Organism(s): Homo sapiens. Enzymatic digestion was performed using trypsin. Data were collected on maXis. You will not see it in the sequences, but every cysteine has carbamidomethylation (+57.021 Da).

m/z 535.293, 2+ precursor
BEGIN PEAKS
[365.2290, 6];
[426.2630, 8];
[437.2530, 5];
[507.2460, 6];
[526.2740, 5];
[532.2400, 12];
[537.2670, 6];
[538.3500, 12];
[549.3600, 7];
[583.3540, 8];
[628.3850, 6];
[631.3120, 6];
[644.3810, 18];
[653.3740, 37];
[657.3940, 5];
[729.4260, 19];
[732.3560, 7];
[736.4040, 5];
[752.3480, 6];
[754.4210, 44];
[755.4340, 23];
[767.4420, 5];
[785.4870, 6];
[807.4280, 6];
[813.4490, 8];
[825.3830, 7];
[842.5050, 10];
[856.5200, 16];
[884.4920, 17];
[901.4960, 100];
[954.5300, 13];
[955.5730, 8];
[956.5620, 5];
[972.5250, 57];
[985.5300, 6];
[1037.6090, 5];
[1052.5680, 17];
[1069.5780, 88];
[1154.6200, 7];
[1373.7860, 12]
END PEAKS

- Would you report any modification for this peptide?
  No modifications to list.

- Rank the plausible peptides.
  PAFTDLHLR
Confidence in the match: almost certain

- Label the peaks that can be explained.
  538.3500 y4; 653.3740 y5 +D; 754.4210 y6 +T; 901.4960 y7 +F; 972.5250 y8 +A; 532.2400 b5; 736.4040 y6-H2O; 1069.5780 prec

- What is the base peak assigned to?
  Peak at m/z 901.4960, assigned y7: the last 7 residues (FTDLHLR), charge 1+.

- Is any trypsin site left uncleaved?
  None were missed.